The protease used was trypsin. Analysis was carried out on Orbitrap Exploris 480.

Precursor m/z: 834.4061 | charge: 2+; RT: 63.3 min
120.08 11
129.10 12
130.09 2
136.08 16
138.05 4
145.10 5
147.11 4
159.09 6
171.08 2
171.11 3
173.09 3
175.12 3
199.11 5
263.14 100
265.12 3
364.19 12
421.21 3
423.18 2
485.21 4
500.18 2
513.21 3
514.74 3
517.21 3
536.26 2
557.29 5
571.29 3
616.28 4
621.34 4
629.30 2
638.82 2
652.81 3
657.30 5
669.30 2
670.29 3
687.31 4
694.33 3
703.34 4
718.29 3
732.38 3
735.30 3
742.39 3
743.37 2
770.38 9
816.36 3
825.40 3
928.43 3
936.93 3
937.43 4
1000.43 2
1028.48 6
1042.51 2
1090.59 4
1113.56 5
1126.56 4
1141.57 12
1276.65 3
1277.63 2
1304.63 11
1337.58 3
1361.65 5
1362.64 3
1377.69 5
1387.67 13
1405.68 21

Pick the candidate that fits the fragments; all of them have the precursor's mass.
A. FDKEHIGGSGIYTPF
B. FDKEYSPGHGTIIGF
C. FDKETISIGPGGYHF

Answer: A

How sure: 99%
Marked peaks: y2+ 263.14, y3+ 364.19, y12+ 1277.63, b5+ 657.30, b6+ 770.38, b10+ 1028.48, b10++ 514.74, b11+ 1141.57, b11++ 571.29, b12+ 1304.63, b12++ 652.81, b13+ 1405.68, b13++ 703.34, b13-H2O+ 1387.67, b13-H2O++ 694.33, a6+ 742.39, precursor-H2O++ 825.40, int. IG 171.11, int. TP 199.11, imm F 120.08, imm Y 136.08